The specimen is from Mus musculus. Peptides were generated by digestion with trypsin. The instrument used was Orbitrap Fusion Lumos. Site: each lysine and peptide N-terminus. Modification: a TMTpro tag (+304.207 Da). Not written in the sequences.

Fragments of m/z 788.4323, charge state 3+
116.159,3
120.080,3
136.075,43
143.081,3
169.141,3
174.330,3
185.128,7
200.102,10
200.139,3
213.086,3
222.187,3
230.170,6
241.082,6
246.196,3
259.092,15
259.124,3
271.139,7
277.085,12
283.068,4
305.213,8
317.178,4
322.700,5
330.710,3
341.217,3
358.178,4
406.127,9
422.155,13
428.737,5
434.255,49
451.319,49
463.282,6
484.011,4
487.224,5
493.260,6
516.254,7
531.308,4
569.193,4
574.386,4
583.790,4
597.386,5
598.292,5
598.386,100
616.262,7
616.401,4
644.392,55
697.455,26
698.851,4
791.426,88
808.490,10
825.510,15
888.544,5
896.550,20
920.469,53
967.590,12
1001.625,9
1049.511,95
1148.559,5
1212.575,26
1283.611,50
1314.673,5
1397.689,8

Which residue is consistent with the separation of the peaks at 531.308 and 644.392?
The separation is 113.084, consistent with leucine or isoleucine (L/I) at residue mass 113.084.

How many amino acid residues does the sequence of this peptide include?
A total of 15 residues.

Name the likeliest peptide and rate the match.
EPLM[Oxidation]EEYAIAAQVFK 99%

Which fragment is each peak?
120.080 [imm(F)], 136.075 [imm(Y)], 143.081 [int. AA], 185.128 [int. AI], 200.102 [int. AQ], 241.082 [int. EE-H2O], 259.092 [int. EE], 271.139 [int. AAQ], 277.085 [int. M[Oxidation]E], 305.213 [cleaved tag], 358.178 [int. PLM[Oxidation]], 406.127 [int. M[Oxidation]EE], 422.155 [int. EEY], 434.255 [b1], 451.319 [y1], 487.224 [int. PLM[Oxidation]E], 531.308 [b2], 569.193 [int. M[Oxidation]EEY], 598.386 [y2], 616.262 [int. PLM[Oxidation]EE], 616.401 [a3], 644.392 [b3], 697.455 [y3], 791.426 [b4], 808.490 [y4-NH3], 825.510 [y4], 896.550 [y5], 920.469 [b5], 967.590 [y6], 1049.511 [b6], 1212.575 [b7], 1283.611 [b8]